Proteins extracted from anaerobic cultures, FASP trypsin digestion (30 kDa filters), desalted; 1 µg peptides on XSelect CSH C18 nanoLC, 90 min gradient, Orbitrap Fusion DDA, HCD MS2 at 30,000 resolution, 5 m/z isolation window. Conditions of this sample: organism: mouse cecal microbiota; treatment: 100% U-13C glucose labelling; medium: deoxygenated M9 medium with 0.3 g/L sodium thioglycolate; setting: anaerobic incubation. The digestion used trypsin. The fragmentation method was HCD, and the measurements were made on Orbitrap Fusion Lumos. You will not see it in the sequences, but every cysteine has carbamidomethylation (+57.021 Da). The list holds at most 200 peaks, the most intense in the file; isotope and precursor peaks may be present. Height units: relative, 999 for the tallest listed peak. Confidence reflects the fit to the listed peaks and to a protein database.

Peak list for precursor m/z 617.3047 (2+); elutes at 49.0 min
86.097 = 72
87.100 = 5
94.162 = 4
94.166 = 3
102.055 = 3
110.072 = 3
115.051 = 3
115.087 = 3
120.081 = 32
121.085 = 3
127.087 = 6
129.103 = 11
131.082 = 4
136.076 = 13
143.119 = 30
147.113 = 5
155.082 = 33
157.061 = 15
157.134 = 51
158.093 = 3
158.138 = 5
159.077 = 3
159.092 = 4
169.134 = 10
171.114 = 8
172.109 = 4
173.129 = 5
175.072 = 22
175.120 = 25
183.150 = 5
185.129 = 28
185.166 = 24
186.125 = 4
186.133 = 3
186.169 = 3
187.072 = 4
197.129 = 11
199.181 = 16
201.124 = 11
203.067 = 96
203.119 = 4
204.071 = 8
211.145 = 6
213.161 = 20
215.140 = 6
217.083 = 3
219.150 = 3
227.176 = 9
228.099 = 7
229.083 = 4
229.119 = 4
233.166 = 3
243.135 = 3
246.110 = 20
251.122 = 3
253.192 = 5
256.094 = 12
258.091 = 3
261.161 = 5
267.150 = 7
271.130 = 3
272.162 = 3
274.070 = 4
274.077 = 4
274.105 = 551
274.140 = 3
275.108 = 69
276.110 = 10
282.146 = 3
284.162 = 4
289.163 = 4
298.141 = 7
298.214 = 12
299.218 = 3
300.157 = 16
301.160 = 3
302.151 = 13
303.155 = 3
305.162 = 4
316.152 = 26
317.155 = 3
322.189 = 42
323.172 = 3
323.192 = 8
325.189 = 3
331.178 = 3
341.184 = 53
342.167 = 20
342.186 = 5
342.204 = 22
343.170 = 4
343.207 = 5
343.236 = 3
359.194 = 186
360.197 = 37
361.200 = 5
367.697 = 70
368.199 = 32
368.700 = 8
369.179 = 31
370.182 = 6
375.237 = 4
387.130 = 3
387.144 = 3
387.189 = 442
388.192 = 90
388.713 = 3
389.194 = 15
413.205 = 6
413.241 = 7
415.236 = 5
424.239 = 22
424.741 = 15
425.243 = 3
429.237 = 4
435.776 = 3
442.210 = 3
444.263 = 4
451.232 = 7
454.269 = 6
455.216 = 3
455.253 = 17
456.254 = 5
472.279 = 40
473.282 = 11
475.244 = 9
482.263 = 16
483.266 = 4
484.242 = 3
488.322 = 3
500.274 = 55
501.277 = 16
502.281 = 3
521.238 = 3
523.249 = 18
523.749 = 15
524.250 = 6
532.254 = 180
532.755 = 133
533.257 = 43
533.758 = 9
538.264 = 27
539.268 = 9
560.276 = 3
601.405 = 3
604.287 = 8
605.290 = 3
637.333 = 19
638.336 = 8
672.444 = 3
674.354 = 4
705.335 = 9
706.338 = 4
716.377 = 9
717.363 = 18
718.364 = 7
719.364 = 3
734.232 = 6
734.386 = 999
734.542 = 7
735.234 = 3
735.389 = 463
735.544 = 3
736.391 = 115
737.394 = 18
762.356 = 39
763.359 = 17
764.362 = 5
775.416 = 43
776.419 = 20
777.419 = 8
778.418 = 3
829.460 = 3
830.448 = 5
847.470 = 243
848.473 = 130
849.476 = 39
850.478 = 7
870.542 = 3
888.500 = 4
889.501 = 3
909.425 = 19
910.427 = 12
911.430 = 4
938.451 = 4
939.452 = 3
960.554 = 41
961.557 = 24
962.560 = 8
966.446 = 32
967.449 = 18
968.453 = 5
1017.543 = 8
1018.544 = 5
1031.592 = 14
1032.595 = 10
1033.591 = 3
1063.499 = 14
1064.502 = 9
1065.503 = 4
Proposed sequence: GLPGFGTEWNR, probability 90%
Theoretical neutral mass: 1232.5938 Da
Matched intensity: 14%
Bonds covered: 9 of 10
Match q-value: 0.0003
Measured neutral mass: 1232.595 Da
Fragment ions: y1 175.12; y2 289.16; y3 475.24; y4 604.29; y5 705.34; y6 762.36; y7 909.43; y7++ 455.22; y8 966.45; y9 1063.50; y9++ 532.25; b2 171.11; b4 325.19; y1-NH3 158.09; y9-H2O++ 523.25; a2 143.12; imm. L/I 86.10; imm. E 102.06; imm. F 120.08; imm. W 159.09; imm. L/I iso1 87.10; imm. F iso1 121.09; y9-H2O++ iso1 523.75; y9-H2O++ iso2 524.25; y9++ iso1 532.76; y9++ iso2 533.26; y9++ iso3 533.76; y4 iso1 605.29; y5 iso1 706.34; y6 iso1 763.36; y6 iso2 764.36; y7 iso1 910.43; y7 iso2 911.43; y8 iso1 967.45; y8 iso2 968.45; y9 iso1 1064.50; y9 iso2 1065.50